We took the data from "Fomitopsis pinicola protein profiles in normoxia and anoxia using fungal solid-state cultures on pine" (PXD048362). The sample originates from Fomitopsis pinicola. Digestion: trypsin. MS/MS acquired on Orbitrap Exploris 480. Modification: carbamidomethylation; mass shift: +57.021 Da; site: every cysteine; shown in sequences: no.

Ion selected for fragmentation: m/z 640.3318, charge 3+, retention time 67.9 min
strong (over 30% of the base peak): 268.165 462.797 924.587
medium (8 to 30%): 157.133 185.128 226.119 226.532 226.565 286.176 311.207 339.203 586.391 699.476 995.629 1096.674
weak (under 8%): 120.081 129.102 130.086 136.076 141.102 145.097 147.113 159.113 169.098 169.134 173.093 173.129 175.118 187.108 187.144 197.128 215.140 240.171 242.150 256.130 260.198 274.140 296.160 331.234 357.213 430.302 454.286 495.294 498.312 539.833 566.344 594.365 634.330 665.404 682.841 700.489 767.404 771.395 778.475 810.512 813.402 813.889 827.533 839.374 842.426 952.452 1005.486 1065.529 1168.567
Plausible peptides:
1. SVSIPAPVYYAHIVCSR	probable
Monoisotopic mass: 1917.9771 Da | Precursor mass error: -1.8 ppm | Share of listed intensity explained: 9% | Bonds covered: 9 of 16
Labelled peaks: a2 = 159.113; y11++ = 682.841; b3-H2O = 256.130; b2-H2O = 169.098; b2 = 187.108; Y immonium = 136.076; y9 = 1168.567; y7 = 842.426; y1 = 175.118; y6 = 771.395; b3 = 274.140; y8 = 1005.486; y5 = 634.330
Looks chimeric with: ALTAPQLGVVALK/2 at m/z 640.90, with y1 = 147.113; b2 = 185.128; y2 = 260.198; b3 = 286.176; y3 = 331.234; b4 = 357.213; y4 = 430.302; y6 = 586.391; y7 = 699.476; y8 = 827.533; y9 = 924.587; y10 = 995.629; y11 = 1096.674